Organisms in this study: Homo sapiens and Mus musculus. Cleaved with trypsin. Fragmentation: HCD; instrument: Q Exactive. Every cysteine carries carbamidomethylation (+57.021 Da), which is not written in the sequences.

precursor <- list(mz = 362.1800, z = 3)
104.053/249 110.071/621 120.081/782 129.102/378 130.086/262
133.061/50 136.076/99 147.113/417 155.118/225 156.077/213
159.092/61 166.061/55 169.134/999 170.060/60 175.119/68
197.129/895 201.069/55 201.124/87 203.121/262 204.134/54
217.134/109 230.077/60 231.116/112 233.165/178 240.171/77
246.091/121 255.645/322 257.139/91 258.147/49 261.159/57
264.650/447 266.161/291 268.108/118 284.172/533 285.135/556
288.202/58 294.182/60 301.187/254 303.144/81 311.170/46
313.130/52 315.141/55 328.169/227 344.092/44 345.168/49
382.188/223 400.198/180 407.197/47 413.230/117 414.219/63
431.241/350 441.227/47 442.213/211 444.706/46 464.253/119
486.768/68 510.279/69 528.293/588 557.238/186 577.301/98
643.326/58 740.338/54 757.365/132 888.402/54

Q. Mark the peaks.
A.
- 147.113: y1 +K
- 284.172: y2 +H
- 431.241: y3 +F
- 528.293: y4 +P
- 264.650: y4(2+)
- 643.326: y5 +D
- 757.365: y6 +N
- 888.402: y7 +M
- 444.706: y7(2+)
- 197.129: b2 +PV
- 328.169: b3 +M
- 442.213: b4 +N
- 557.238: b5 +D
- 129.102: y1-18
- 130.086: y1-17
- 266.161: y2-18
- 413.230: y3-18
- 740.338: y6-17
- 169.134: a2
- 414.219: a4
- 203.121: int(VM-28)
- 230.077: int(ND)
- 231.116: int(VM)
- 246.091: int(MN)
- 257.139: int(FH-28)
- 285.135: int(FH)
- 382.188: int(PFH)
- 104.053: immonium M
- 110.071: immonium H
- 120.081: immonium F

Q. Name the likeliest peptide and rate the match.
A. PVMNDPFHK (secure)

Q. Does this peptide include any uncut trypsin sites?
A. Zero missed sites.

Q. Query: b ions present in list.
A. b2, b3, b4 and b5.

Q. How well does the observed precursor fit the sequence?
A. Referenced to the computed m/z of 362.1797, the error is +0.9 ppm.

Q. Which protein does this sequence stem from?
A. Glutamate-rich protein 5 (ERICH5, Q6P6B1, Homo sapiens), residues 280 to 288.